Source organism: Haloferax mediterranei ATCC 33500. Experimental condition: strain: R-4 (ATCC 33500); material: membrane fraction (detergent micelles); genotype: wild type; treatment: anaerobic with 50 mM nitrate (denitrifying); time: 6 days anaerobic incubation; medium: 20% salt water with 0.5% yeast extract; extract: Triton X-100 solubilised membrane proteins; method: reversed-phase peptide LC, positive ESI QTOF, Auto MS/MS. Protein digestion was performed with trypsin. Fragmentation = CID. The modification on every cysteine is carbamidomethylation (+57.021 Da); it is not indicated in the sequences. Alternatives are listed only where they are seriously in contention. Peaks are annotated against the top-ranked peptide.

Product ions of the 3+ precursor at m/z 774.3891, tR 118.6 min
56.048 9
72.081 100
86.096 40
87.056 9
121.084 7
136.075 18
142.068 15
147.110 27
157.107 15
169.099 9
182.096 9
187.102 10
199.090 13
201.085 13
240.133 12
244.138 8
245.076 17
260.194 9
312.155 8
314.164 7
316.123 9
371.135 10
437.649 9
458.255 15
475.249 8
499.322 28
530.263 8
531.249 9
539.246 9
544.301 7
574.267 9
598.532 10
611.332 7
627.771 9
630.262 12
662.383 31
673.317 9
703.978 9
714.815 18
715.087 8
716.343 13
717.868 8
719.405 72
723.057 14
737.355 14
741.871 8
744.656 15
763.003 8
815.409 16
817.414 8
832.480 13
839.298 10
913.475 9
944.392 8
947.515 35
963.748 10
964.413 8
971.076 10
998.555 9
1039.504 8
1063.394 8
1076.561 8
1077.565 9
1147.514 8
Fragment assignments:
* 147.110 = y1
* 260.194 = y2
* 499.322 = y5
* 662.383 = y6
* 719.405 = y7
* 832.480 = y8
* 947.515 = y9
* 1076.561 = y10
* 458.255 = b5
* 716.343 = b7
* 815.409 = b8
* 530.263 = y10-NH3^2
* 201.085 = int(EA)
* 240.133 = int(PAA)
* 245.076 = int(ED)
* 72.081 = imm(V)
* 86.096 = imm(L/I)
* 136.075 = imm(Y)
* 1077.565 = y10+i
Rank 1: LASSVEEVMEAVEDIGYPAAIK (confidence 0.99)
Modifications: none
Calculated monoisotopic mass: 2320.1508 Da
Error: -2.3 ppm
Intensity explained: 53%
Cleavages seen: 11 of 21
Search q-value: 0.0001
Protein's organism: Haloferax mediterranei
Neutral mass: 2320.145 Da
Order not shown by the fragments: L1-V5, M9-V12, P18-A20